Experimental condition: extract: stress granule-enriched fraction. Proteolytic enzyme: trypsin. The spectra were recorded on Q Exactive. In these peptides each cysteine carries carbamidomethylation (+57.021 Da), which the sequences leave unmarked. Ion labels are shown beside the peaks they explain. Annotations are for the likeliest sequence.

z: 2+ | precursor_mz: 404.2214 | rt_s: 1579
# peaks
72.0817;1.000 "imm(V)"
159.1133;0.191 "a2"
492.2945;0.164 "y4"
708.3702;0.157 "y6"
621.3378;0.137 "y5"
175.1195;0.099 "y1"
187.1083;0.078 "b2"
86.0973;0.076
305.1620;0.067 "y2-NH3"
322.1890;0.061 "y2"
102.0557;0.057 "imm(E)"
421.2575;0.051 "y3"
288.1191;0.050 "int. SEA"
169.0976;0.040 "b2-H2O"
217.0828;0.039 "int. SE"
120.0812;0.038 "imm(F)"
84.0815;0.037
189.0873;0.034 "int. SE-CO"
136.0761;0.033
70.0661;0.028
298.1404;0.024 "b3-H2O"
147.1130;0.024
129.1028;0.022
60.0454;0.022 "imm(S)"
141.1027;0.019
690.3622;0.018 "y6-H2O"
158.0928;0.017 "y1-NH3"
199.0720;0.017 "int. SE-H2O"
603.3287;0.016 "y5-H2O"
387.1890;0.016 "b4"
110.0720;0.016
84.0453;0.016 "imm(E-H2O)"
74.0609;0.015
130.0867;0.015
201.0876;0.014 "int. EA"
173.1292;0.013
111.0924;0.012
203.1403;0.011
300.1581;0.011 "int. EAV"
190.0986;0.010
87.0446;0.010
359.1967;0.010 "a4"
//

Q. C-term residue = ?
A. R = arginine.

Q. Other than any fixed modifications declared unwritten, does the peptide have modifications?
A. No.

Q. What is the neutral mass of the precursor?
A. 806.428 Da = 2 × (m/z − 1.00728).

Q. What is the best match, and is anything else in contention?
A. VSEAVFR 99%

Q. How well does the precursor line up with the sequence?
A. Since the calculated m/z is 404.2216, the error works out to -0.5 ppm.

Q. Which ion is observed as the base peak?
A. m/z 72.0817: imm(V), the immonium ion of valine.

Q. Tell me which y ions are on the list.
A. y1, y2, y3, y4, y5 and y6.